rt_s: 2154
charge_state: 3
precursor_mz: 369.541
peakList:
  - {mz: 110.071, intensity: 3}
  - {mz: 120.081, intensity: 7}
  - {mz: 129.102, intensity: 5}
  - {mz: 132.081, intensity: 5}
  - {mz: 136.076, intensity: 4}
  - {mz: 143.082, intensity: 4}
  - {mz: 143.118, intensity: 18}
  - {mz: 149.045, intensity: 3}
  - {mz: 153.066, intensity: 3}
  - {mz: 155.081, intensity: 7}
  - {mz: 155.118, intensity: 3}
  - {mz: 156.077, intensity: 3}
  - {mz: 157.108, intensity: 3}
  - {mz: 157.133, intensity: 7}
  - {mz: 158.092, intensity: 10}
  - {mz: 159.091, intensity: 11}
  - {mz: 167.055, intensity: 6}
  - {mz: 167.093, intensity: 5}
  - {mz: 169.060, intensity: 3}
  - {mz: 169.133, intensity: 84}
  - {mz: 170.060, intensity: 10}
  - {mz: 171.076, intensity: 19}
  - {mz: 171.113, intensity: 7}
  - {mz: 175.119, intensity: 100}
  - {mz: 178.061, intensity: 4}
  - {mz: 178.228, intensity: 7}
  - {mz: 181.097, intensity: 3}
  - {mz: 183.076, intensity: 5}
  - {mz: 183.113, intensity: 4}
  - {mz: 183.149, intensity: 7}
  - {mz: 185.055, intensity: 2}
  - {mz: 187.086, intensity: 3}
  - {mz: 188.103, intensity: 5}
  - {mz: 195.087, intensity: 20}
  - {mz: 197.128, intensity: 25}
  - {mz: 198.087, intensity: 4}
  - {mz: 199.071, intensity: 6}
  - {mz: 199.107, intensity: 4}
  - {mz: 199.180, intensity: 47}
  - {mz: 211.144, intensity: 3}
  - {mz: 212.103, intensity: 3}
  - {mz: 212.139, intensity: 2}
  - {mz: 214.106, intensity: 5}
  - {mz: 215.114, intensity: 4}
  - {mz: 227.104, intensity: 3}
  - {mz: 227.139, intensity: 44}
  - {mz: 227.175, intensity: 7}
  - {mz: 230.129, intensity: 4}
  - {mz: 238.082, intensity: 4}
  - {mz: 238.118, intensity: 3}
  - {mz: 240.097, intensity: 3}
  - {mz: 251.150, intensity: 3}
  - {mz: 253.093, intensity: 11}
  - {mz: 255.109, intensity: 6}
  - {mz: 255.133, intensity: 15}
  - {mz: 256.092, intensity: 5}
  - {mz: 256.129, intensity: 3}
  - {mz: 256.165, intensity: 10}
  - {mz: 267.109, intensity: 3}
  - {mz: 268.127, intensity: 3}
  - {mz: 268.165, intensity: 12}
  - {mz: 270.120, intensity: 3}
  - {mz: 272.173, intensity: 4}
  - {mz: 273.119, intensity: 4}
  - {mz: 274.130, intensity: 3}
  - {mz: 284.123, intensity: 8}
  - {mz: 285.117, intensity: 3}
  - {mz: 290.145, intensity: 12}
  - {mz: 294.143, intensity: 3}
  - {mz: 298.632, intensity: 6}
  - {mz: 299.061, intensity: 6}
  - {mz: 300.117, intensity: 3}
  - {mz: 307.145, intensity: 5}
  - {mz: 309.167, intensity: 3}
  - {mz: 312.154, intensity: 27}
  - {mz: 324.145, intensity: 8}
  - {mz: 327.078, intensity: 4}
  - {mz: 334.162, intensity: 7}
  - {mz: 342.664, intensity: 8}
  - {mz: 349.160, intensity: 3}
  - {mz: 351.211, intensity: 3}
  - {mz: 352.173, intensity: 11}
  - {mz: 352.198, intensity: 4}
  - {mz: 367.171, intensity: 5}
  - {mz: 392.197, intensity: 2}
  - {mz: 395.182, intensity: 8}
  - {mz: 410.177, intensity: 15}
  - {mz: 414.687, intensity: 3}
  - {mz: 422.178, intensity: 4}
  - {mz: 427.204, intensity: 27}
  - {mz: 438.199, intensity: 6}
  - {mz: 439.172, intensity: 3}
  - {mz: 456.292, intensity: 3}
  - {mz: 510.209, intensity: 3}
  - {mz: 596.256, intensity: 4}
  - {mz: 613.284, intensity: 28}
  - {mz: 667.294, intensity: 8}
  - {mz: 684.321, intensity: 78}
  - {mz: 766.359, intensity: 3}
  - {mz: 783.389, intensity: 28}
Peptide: ILPVAWHN[+0.9840]R (confidence 99%)
Modified residues: deamidation on N8
Molecular formula: C52H79N15O12
Monoisotopic mass: 1105.6033 Da
Cleavages seen: 7 of 8
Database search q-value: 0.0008
Observed mass: 1105.601 Da
Order not fixed by the main ion series: none
What each peak is:
* 110.071 = imm(H)
* 143.118 = int. VA-CO
* 157.108 = y1-H2O
* 158.092 = y1-NH3
* 159.091 = imm(W)
* 169.133 = int. PV-CO
* 171.113 = int. VA
* 175.119 = y1
* 183.149 = int. LP-CO
* 197.128 = int. PV
* 199.180 = a2
* 211.144 = int. LP
* 214.106 = y3^2
* 227.175 = b2
* 253.093 = int. HN[+0.9840]
* 268.165 = int. PVA
* 273.119 = y2-NH3
* 290.145 = y2
* 298.632 = y4-NH3^2
* 307.145 = y4^2
* 324.145 = int. WH
* 342.664 = y5^2
* 392.197 = y6^2
* 395.182 = int. AWH
* 410.177 = y3-NH3
* 427.204 = y3
* 439.172 = int. WHN[+0.9840]
* 510.209 = int. AWHN[+0.9840]
* 596.256 = y4-NH3
* 613.284 = y4
* 667.294 = y5-NH3
* 684.321 = y5
* 766.359 = y6-NH3
* 783.389 = y6

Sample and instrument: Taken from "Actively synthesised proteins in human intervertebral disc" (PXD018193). The sample material stems from Homo sapiens. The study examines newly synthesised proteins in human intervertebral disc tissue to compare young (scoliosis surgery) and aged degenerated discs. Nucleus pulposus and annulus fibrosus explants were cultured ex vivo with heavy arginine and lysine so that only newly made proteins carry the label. Sample details: material: annulus fibrosus; treatment: ex vivo explant culture with heavy arginine and lysine in hypoxia (1% oxygen); time: 7 days; medium: arginine- and lysine-free alpha-MEM with 10% dialysed FBS, Arg6 and Lys4. Protease used: trypsin. Fragment spectra were generated by HCD and measured on Orbitrap Fusion Lumos.